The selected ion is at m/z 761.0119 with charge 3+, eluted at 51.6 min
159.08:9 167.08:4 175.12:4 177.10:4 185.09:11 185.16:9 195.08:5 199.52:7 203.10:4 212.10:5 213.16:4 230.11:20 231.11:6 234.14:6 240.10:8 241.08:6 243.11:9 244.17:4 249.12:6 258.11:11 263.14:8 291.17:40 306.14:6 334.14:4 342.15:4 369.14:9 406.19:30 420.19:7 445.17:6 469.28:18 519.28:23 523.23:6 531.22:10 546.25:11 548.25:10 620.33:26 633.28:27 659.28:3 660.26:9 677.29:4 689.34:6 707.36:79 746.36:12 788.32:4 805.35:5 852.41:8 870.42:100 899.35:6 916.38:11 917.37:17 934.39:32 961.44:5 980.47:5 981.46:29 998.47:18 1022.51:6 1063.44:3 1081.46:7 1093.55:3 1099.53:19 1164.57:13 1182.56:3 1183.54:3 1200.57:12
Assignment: TGFNQEQEFTTQYSTLDGSK
Chance of being right: 0.99
Mods: none; Chemical formula: C98H145N25O38; Precursor error: -1.9 ppm; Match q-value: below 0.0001; Protein match: Transforming growth factor-beta-induced protein ig-h3 (A0A3Q0KT37); Location: 447-466; Observed mass: 2280.014 Da
Fragment matches: 234.14 [y2]; 291.17 [y3]; 406.19 [y4]; 519.28 [y5]; 620.33 [y6]; 707.36 [y7]; 870.42 [y8]; 998.47 [y9]; 1099.53 [y10]; 1200.57 [y11]; 159.08 [b2]; 306.14 [b3]; 420.19 [b4]; 548.25 [b5]; 677.29 [b6]; 805.35 [b7]; 934.39 [b8]; 1081.46 [b9]; 689.34 [y7-18]; 852.41 [y8-18]; 980.47 [y9-18]; 981.46 [y9-17]; 1182.56 [y11-18]; 1183.54 [y11-17]; 531.22 [b5-17]; 659.28 [b6-18]; 660.26 [b6-17]; 788.32 [b7-17]; 916.38 [b8-18]; 917.37 [b8-17]; 185.09 [int TT-18]; 203.10 [int TT]; 212.10 [int TQ-18]; 230.11 [int TQ]; 231.11 [int FT-18]; 240.10 [int QE-18]; 243.11 [int NQ]; 249.12 [int FT]; 258.11 [int QE]

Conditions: The sample originates from Schistosoma mansoni. Sample conditions: material: esophageal fragment; time: adult, 45 days after mouse infection. The digestion used trypsin.